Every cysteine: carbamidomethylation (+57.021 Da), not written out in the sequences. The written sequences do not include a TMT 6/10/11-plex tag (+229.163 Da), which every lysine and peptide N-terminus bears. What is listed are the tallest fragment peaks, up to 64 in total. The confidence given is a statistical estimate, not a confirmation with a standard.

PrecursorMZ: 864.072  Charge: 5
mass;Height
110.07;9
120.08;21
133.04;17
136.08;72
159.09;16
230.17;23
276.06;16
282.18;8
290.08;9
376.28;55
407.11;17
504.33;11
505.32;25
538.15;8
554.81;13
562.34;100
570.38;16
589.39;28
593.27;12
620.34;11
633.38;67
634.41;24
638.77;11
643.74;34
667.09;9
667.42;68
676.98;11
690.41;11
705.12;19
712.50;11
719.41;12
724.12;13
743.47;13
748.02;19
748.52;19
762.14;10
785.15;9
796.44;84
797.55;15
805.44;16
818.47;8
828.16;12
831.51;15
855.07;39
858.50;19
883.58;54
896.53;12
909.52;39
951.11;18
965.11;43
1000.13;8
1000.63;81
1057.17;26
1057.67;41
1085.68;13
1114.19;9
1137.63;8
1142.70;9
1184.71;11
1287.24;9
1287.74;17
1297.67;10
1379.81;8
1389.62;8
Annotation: 562.34: y3; 796.44: y5; 1000.63: b13^2; 136.08: imm(Y); 667.42: b13^3; 633.38: y4; 376.28: y1; 883.58: b11^2; 965.11: b12^2; 1057.67: b14^2 iso1; 909.52: y6; 855.07: b10^2; 643.74: b12^3; 589.39: b11^3; 1057.17: b14^2; 505.32: y2; 230.17: cleaved tag; 705.12: b14^3; 858.50: b19^3; 748.52: b8^2 iso1; 748.02: b8^2; 407.11: MCD internal; 133.04: imm(C(cam)); 1287.74: b19^2 iso1; 276.06: CD internal; 570.38: b10^3; 797.55: b9^2; 1085.68: b15^2; 724.12: b15^3; 712.50: b7^2; 676.98: b6^2; 1297.67: y9; 762.14: b17^3; 1287.24: b19^2; 1114.19: b16^2; 290.08: CE internal; 1142.70: b17^2; 1137.63: y8; 538.15: MMCD internal
Match: VKKPVIAAVN(+0.98)GYALGGGCELAMMCDIIYAGEK
Probability correct: 98%
Modified residues: deamidation on N10; Elemental formula: C181[13C]16H323N41[15N]4O53S4; Calculated mass: 4315.3264 Da; Intensity explained: 79%; Bond coverage: 21 of 31; Protein match: Enoyl-CoA hydratase, mitochondrial (Echs1, Q8BH95)

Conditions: The sample analysed here came from Mus musculus. Sample details: strain: C57BL/6N; sex: male and female mixed in TMT set. Proteolysis: trypsin. Instrument used: Orbitrap Exploris 240. Fragmentation used: HCD.